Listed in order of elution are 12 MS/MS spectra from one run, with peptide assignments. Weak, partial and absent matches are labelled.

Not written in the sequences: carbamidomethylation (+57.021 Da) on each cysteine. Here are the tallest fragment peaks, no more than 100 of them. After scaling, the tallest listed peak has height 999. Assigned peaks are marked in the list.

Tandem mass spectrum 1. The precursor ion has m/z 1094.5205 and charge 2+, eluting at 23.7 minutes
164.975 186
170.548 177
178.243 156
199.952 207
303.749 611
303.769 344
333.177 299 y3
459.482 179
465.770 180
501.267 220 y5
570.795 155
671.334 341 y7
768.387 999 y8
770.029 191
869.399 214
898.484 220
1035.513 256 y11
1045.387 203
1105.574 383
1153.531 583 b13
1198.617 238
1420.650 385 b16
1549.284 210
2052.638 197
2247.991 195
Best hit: GETGPAGRP(ox)GEAGPP(ox)GPP(ox)GPAGEK
Confidence: 35%
Alternative assignments: none of these (prob. 65%)
Measured neutral mass: 2187.026 Da

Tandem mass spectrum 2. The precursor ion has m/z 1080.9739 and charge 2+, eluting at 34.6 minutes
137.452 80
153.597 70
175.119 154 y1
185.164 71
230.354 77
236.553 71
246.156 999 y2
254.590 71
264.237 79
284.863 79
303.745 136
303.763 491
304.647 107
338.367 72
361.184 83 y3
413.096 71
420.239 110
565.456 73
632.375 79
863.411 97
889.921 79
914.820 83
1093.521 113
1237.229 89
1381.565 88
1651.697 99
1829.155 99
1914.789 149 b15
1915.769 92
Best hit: KFTFEEAEEECENRDAR via the M+1 peak
Confidence: 60%
Alternative assignments: none of these (prob. 40%)
Measured neutral mass: 2159.933 Da (M+1 peak)

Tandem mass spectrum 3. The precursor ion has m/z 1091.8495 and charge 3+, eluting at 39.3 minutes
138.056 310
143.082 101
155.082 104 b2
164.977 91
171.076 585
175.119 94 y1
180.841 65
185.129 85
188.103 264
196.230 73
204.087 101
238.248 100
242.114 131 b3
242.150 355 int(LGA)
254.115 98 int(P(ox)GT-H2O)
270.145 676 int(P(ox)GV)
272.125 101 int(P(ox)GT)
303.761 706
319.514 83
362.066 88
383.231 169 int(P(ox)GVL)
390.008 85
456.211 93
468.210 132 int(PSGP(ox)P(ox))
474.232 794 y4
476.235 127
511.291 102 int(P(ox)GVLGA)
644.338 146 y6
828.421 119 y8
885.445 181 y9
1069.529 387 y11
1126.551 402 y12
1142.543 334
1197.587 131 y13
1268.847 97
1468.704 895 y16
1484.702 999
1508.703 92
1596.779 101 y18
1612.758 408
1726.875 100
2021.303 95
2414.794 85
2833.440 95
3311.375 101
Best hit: GPSGP(ox)P(ox)GP(ox)DGNKGEP(ox)GVLGAP(ox)GTAGPSGPSGLP(ox)GER
Confidence: 30%
Alternative assignments: none of these (prob. 70%)
Measured neutral mass: 3272.527 Da

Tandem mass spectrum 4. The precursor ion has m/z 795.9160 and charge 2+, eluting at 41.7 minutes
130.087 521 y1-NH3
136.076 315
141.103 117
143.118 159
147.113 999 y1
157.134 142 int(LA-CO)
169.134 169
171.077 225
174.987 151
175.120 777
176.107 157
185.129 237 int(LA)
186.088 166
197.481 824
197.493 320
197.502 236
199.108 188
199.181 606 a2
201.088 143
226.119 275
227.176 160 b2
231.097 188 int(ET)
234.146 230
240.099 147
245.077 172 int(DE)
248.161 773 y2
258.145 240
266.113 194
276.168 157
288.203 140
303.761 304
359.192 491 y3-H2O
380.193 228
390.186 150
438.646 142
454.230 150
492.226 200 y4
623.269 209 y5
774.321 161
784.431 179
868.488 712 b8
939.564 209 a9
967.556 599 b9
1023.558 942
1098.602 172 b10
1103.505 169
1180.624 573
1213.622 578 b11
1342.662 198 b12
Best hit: LIRDEGLAVMDETK via the M+1 peak
Confidence: 99%
Calculated mass: 1588.8131 Da
Measured neutral mass: 1589.817 Da (M+1 peak)
Stretches of unproven order: R3-A8

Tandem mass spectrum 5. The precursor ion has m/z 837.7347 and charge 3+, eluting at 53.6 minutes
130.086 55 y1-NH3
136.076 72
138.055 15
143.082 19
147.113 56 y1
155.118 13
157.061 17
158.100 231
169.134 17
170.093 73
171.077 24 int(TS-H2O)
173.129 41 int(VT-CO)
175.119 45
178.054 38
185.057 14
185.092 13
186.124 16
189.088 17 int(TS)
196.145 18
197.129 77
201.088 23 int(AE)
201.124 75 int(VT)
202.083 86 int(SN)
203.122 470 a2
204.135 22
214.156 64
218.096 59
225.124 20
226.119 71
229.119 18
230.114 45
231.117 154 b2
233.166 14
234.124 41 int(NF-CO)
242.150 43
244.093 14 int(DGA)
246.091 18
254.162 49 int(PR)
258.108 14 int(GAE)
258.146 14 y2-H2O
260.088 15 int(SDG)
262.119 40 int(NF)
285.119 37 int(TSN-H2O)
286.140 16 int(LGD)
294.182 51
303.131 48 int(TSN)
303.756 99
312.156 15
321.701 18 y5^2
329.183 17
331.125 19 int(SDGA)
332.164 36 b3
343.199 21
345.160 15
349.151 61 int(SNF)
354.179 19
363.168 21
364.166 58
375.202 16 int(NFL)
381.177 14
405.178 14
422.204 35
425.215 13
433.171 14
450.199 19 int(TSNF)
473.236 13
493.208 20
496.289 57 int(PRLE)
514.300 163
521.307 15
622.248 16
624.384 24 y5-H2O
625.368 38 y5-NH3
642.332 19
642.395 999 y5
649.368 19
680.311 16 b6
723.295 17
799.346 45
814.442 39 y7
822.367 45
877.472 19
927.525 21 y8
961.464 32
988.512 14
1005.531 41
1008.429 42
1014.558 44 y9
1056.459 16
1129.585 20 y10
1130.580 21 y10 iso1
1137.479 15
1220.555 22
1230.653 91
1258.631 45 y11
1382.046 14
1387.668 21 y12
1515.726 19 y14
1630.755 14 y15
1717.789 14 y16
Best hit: MVTSNFLSDGAEEDSLGDPRLEK via the M+1 peak
Confidence: 99%
Calculated mass: 2509.1642 Da
Measured neutral mass: 2510.182 Da (M+1 peak)
Stretches of unproven order: M1-V2, S4-F6, G10-A11, G17-D18, P19-E22

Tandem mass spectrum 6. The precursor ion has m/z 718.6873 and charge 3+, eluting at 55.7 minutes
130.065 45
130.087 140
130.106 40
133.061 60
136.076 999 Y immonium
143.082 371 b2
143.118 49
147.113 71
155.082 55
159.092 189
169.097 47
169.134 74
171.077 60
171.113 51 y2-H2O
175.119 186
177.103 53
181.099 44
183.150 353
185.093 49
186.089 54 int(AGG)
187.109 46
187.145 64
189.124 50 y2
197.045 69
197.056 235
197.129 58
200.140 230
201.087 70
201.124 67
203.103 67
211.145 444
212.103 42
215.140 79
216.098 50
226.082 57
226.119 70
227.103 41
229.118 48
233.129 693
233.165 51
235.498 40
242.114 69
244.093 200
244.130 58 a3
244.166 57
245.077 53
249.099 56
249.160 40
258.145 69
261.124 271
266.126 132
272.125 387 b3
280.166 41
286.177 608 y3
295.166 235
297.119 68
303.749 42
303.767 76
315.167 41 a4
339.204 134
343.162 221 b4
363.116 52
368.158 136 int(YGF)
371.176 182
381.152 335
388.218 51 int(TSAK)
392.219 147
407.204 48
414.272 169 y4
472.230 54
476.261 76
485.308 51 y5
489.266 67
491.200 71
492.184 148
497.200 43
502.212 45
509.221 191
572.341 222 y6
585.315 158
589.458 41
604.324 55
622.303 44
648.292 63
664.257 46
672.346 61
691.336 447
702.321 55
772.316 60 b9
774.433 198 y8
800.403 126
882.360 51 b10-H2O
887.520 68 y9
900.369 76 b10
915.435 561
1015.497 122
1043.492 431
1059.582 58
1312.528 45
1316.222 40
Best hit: AAEAGGAEDQYGFLTTSAKPLG
Confidence: 99%
Calculated mass: 2153.0277 Da
Measured neutral mass: 2153.040 Da
Stretches of unproven order: G5-D9, Y11-F13, L21-G22

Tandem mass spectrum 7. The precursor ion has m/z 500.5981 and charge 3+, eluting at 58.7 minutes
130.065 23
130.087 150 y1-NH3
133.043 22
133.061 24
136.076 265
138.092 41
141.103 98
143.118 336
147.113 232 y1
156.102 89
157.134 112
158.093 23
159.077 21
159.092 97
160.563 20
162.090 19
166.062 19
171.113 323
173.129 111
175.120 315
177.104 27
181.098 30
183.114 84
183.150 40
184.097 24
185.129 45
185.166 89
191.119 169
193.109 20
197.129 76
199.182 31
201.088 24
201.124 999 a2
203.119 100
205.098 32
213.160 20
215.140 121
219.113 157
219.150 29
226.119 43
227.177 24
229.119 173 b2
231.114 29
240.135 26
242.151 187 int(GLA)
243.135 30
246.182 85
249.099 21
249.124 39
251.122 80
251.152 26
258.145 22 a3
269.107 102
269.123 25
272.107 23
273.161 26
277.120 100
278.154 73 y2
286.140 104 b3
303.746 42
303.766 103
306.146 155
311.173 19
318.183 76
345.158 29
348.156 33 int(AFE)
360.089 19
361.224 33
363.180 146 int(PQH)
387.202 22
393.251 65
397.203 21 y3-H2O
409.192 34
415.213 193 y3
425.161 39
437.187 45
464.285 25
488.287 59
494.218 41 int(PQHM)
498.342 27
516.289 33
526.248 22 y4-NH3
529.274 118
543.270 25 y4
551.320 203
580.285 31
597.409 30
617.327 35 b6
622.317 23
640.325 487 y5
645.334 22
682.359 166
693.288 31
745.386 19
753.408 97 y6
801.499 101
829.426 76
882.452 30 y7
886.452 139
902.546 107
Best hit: DLGLAFEIPQHMK via the M+1 peak
Confidence: 99%
Calculated mass: 1497.7650 Da
Measured neutral mass: 1498.772 Da (M+1 peak)
Stretches of unproven order: D1-L2, L4-F6

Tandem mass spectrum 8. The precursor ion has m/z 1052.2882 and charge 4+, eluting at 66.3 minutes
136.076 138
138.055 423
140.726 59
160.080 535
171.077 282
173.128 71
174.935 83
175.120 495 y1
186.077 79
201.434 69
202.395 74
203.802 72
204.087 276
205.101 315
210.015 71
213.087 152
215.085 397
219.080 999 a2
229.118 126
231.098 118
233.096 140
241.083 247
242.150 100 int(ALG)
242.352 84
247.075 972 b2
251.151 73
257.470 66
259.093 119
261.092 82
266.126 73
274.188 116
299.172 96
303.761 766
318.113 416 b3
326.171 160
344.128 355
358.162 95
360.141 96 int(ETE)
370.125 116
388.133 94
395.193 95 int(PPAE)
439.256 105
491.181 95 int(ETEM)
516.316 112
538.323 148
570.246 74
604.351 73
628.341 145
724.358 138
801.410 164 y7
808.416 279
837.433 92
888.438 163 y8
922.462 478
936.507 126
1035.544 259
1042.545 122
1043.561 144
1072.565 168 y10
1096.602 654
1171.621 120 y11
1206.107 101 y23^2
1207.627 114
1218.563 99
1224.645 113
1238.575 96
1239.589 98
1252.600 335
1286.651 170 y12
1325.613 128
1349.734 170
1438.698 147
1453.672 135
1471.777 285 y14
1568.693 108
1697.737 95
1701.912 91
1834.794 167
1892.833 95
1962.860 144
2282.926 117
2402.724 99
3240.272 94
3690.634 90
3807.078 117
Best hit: DMAQPPETEVALVKDVAPPAETEMALGKDVALSPETEVAR via the M+1 peak
Confidence: 90%
Calculated mass: 4204.0919 Da
Measured neutral mass: 4205.124 Da (M+1 peak)
Stretches of unproven order: D1-M2, Q4-A17, P18-L26, G27-K28, A31-L32, P34-A39

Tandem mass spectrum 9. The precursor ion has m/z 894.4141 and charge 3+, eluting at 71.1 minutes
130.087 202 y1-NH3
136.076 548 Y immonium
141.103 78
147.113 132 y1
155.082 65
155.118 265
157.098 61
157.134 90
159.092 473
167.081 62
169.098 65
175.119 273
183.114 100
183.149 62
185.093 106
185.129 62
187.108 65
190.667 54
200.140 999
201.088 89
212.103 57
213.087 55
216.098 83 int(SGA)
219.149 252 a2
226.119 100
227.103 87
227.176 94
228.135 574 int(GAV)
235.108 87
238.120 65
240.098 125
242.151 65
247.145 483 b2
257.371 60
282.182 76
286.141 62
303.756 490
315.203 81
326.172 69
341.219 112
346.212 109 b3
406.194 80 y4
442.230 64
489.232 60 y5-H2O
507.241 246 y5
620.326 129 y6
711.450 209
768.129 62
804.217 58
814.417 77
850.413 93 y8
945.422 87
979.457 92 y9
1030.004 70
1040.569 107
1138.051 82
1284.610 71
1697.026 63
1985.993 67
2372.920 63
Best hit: VFVYIN(deam)SGSGAVMNEMETELTGSDK via the M+2 peak
Confidence: 45%
Alternative assignments: VFVYINSGSGAVMN(deam)EMETELTGSDK via the M+2 peak (prob. 40%); none of these (prob. 15%)
Measured neutral mass: 2680.220 Da (M+2 peak)

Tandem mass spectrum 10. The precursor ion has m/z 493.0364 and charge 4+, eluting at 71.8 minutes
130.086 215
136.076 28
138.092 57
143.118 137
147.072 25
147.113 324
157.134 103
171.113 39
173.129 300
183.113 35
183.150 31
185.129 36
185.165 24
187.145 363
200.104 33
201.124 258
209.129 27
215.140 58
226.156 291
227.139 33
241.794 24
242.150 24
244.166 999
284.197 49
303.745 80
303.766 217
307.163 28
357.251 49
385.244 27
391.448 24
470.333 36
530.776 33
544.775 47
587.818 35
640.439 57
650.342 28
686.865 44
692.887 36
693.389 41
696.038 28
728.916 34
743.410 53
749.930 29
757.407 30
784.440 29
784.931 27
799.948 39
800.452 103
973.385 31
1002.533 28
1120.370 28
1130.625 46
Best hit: not identified
Measured neutral mass: 1968.116 Da

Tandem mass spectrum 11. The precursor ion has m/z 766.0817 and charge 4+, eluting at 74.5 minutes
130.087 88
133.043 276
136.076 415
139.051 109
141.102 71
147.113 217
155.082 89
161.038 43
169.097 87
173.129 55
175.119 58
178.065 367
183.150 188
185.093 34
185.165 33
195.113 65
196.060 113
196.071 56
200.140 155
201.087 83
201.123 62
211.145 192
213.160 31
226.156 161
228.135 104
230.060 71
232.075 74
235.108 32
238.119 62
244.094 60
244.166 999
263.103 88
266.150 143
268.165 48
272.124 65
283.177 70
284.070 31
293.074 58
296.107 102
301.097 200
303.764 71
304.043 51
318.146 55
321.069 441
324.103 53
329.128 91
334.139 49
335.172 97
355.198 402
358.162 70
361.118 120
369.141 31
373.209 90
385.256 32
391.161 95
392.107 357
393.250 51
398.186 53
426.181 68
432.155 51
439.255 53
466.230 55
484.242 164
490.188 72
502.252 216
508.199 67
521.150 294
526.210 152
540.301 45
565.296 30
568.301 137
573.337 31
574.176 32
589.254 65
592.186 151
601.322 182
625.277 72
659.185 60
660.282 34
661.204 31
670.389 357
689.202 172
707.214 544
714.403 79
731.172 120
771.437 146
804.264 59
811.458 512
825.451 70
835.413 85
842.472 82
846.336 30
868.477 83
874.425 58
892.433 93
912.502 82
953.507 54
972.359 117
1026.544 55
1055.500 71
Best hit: no reliable match
Measured neutral mass: 3060.298 Da

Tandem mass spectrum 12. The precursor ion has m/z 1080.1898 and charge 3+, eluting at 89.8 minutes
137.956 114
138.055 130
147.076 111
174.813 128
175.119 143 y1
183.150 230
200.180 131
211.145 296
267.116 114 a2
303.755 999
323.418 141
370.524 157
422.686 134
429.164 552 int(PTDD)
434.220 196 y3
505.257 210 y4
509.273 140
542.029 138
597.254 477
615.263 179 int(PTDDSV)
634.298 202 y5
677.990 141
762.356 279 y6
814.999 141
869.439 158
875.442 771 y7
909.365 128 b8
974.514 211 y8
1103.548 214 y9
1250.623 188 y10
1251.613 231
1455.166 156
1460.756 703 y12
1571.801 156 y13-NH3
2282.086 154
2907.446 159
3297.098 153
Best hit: MYPTDDSVPLSAGTVDQPLFEVIQEAMQR via the M+1 peak
Confidence: 90%
Calculated mass: 3236.5370 Da
Measured neutral mass: 3237.548 Da (M+1 peak)
Stretches of unproven order: M1-V8, P9-Q17, P18-L19, M27-Q28

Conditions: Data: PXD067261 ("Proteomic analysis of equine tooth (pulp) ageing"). This sample is of Equus caballus origin. Label-free proteomics of horse cheek tooth dental pulp to characterise protein changes with ageing and dental disease. Teeth came from mature adult, old healthy and diseased (apical infection) horses, with old healthy teeth as age-matched controls for disease. Sample details: material: dental pulp of cheek tooth; extract: guanidine hydrochloride extract. The sample was digested using trypsin. The mass spectrometer was Q Exactive HF.